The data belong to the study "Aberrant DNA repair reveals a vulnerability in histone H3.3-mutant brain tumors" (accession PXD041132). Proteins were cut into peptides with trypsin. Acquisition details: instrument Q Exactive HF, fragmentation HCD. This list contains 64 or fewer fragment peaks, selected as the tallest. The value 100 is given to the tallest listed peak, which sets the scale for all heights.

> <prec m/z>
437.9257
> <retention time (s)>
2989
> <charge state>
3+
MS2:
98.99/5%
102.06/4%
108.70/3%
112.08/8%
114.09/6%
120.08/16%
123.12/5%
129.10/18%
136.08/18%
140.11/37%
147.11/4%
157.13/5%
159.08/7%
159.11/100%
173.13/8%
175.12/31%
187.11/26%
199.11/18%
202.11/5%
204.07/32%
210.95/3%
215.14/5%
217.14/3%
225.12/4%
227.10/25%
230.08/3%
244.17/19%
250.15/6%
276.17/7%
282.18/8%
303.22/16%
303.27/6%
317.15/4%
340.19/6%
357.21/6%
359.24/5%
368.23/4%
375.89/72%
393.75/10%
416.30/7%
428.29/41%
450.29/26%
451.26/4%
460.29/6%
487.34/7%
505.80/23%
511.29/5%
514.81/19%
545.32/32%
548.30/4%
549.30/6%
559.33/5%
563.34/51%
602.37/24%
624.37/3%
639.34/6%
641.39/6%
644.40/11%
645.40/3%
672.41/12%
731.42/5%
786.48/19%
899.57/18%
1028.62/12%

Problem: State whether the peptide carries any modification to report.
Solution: Yes (propionylation on K6).

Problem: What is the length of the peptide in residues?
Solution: Number of residues: 11.

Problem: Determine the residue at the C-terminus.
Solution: Arginine, written R.

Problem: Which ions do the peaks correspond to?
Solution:
- 175.12: y_1
- 416.30: y_3
- 487.34: y_4
- 244.17: y_4²⁺
- 602.37: y_5
- 786.48: y_6
- 393.75: y_6²⁺
- 899.57: y_7
- 450.29: y_7²⁺
- 1028.62: y_8
- 514.81: y_8²⁺
- 563.34: y_9²⁺
- 375.89: y_9³⁺
- 187.11: b_2
- 505.80: y_8-H2O²⁺
- 159.11: a_2
- 199.11: int. PE-CO
- 227.10: int. PE
- 340.19: int. PEL
- 639.34: int. PELK[+56.0262]D
- 102.06: imm. E

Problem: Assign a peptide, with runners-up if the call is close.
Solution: SVPELK[+56.0262]DALKR (high, 90%)